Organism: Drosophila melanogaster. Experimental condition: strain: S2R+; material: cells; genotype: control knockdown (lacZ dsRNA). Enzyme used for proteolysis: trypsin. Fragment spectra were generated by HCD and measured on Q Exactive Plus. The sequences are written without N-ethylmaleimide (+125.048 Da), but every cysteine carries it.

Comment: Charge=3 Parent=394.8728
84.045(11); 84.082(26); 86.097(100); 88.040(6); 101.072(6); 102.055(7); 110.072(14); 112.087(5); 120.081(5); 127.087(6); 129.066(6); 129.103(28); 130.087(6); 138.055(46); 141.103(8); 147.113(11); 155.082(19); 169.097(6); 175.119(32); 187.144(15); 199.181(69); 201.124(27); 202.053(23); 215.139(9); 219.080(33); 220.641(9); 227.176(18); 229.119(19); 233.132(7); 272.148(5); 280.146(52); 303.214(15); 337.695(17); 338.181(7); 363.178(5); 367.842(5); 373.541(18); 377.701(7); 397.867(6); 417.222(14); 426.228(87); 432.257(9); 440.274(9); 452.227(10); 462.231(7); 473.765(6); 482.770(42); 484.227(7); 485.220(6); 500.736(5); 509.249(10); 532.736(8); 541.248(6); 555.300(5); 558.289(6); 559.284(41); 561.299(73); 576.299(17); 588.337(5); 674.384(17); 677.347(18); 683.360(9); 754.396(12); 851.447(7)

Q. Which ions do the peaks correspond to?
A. 175.119 is y1; 303.214 is y2; 440.274 is y3; 220.641 is y3(2+); 555.300 is y4; 683.360 is y5; 754.396 is y6; 377.701 is y6(2+); 851.447 is y7; 426.228 is y7(2+); 482.770 is y8(2+); 219.080 is b2; 417.222 is y7-18(2+); 473.765 is y8-18(2+); 155.082 is b2-64; 373.541 is precursor-64(3+); 509.249 is internal QDHK; 84.045 is Q-17 immonium; 84.082 is K-17 immonium; 86.097 is L/I immonium; 88.040 is D immonium; 101.072 is Q immonium; 110.072 is H immonium; 112.087 is R-17 immonium

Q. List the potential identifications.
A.
* AM(+15.99)LPAQDHKR, probability 99%

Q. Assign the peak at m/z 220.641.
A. At m/z 220.641: y3(2+), corresponding to the last 3 residues (HKR), charge 2+.

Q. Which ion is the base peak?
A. Peak at m/z 86.097, assigned L/I immonium: the immonium ion of leucine or isoleucine.